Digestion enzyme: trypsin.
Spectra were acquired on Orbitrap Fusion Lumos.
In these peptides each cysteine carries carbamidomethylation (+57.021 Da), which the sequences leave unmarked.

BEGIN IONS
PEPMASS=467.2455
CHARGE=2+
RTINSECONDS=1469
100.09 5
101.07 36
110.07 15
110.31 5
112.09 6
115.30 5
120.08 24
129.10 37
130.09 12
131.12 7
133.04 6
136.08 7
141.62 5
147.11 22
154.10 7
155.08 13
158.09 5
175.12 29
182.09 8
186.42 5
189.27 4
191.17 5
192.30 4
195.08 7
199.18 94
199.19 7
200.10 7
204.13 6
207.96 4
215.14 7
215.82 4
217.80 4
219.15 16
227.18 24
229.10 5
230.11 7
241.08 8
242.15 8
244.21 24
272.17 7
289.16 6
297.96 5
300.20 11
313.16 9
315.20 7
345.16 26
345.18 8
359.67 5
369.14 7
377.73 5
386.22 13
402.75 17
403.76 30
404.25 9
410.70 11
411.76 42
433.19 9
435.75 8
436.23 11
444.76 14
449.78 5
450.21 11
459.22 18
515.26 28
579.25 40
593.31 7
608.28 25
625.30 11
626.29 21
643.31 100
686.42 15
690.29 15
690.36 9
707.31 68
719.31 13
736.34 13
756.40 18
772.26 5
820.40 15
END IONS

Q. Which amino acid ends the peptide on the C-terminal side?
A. Residue: arginine (R).

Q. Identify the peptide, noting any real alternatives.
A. LLQEQM[Oxidation]R (0.99)

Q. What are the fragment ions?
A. y1 175.12, y3 450.21, y4 579.25, y5 707.31, y6 820.40, y6++ 410.70, b2 227.18, y1-NH3 158.09, y3-CH4SO 386.22, y3-NH3 433.19, y4-CH4SO 515.26, y5-CH4SO 643.31, y5-NH3 690.29, y5-H2O++ 345.16, y6-CH4SO 756.40, a2 199.18, immonium Q 101.07, immonium R-NH3 112.09

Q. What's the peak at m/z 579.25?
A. m/z 579.25 corresponds to y4, i.e. the last 4 residues (EQMR), charge 1+.

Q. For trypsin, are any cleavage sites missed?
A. No missed sites.

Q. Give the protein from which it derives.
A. Ras guanine nucleotide exchange factor, putative (EHI_131260, C4LXJ2), residues 318 to 324.